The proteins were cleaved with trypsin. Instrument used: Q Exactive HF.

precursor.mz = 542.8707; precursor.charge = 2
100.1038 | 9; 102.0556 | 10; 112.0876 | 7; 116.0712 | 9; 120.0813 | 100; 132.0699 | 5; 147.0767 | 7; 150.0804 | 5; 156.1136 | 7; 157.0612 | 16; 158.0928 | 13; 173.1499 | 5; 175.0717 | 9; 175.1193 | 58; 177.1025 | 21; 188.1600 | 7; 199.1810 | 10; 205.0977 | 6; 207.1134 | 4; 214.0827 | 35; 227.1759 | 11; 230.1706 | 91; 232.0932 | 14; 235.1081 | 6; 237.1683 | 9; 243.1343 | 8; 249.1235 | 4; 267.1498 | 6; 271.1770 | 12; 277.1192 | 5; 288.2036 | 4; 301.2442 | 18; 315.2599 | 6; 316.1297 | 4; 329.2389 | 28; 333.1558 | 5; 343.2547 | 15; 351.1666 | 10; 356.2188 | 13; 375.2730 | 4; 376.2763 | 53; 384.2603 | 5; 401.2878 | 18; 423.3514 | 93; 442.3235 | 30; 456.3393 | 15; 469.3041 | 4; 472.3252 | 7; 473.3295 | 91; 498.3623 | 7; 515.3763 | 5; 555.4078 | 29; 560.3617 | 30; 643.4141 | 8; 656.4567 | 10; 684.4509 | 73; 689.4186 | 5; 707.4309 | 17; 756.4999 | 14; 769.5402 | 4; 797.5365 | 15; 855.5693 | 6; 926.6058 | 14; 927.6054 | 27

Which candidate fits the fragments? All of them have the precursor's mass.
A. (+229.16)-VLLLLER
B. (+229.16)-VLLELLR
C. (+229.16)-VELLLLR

Option B: (+229.16)-VLLELLR.

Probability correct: 95%
Assignments: 175.1193 y1+; 288.2036 y2+; 401.2878 y3+; 643.4141 y5+; 756.4999 y6+; 329.2389 b1+; 442.3235 b2+; 555.4078 b3+; 684.4509 b4+; 797.5365 b5+; 158.0928 y1-NH3+; 271.1770 y2-NH3+; 384.2603 y3-NH3+; 301.2442 a1+; 656.4567 a4+; 769.5402 a5+; 356.2188 internal LLE; 469.3041 internal LLEL; 102.0556 immonium E; 112.0876 immonium R-NH3; 230.1706 tag ion